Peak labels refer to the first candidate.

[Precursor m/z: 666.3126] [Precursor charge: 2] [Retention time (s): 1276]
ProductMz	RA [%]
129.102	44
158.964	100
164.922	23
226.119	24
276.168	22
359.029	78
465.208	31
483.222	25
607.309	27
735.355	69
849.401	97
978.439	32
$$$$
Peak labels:
276.168	y2
607.309	y5
735.355	y6
849.401	y7
978.439	y8
483.222	b4
465.208	b4-H2O
ID: [Gln->pyro-Glu]-QNKENQETTTR
Match probability: 99%
Bonds covered: 5 of 10
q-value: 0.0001
Taxon: Saccharomyces cerevisiae
Neutral mass: 1330.611 Da
Residues whose order the peaks leave open: Q1-K3, E7-T9, T10-R11

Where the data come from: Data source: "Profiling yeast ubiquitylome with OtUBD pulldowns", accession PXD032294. Organism(s): Saccharomyces cerevisiae. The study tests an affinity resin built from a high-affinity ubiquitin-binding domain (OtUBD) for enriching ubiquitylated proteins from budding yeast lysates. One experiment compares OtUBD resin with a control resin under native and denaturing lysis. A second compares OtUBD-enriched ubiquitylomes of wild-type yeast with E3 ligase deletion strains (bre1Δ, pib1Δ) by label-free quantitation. Recorded for this sample: material: whole cell lysate, affinity pulldown eluate; medium: YPD; time: mid-exponential phase. Protease for the digest: trypsin. Instrument of acquisition: Q Exactive.